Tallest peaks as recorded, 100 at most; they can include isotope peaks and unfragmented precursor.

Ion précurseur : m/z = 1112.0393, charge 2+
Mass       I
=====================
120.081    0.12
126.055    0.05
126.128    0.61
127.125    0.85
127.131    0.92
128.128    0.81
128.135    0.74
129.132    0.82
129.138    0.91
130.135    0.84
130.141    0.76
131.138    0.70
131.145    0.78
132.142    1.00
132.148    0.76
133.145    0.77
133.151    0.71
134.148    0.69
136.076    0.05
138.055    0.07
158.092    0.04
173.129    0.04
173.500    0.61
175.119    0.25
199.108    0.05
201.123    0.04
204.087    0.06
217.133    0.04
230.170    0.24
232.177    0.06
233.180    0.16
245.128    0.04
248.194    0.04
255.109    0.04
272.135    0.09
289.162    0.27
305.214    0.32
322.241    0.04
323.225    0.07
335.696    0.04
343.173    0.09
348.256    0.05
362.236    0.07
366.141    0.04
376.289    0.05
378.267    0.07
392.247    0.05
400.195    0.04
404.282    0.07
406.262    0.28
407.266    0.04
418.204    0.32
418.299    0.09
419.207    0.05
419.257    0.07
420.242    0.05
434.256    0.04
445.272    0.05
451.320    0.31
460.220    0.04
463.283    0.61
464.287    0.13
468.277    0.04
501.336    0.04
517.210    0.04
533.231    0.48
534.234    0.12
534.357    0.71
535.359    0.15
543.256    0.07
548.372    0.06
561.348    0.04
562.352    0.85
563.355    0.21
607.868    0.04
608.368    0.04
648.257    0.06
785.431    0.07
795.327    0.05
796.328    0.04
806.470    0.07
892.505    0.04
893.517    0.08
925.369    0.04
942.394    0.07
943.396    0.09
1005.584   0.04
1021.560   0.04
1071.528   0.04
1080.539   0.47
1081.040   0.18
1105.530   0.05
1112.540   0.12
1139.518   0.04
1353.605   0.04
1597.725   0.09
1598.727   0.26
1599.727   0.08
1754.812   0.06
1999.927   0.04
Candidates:
* (+304.21)-TGVPFSQM(+15.99)IFFDDENR (0.99)
PTMs: a TMTpro tag on the N-terminus and oxidation on M8 | Formula: C93[13C]7H148N22[15N]2O31S | Theoretical neutral mass: 2222.0639 Da | Matched intensity: 80% | Protein match: Magnesium-dependent phosphatase 1 (Mdp1, D4A4U3) | Precursor neutral mass: 2222.064 Da
Assigned peaks: 175.119 y1, 289.162 y2, 418.204 y3, 533.231 y4, 648.257 y5, 795.327 y6, 942.394 y7, 406.262 b1, 463.283 b2, 562.352 b3, 806.470 b5, 1021.560 b7, 158.092 y1-NH3, 272.135 y2-NH3, 400.195 y3-H2O, 925.369 y7-NH3, 1353.605 y11-CH4SO, 1597.725 y13-CH4SO, 445.272 b2-H2O, 378.267 a1, 534.357 a3, 217.133 internal PF-CO, 245.128 internal PF, 460.220 internal PFSQ, 120.081 imm F, 305.214 cleaved tag, 126.128 reporter, 127.125 reporter, 127.131 reporter, 128.128 reporter, 128.135 reporter, 129.132 reporter, 129.138 reporter, 130.135 reporter, 130.141 reporter, 131.138 reporter, 131.145 reporter, 132.142 reporter, 132.148 reporter, 133.145 reporter, 133.151 reporter, 134.148 reporter, 407.266 b1 isotope, 419.207 y3 isotope, 464.287 b2 isotope, 534.234 y4 isotope, 535.359 a3 isotope, 563.355 b3 isotope, 796.328 y6 isotope

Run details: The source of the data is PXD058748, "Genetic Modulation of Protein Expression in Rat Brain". Organism(s): Rattus norvegicus. Recorded for this sample: material: whole brain. Peptides were produced with trypsin as the protease. Instrument = Orbitrap Fusion; fragmentation = HCD.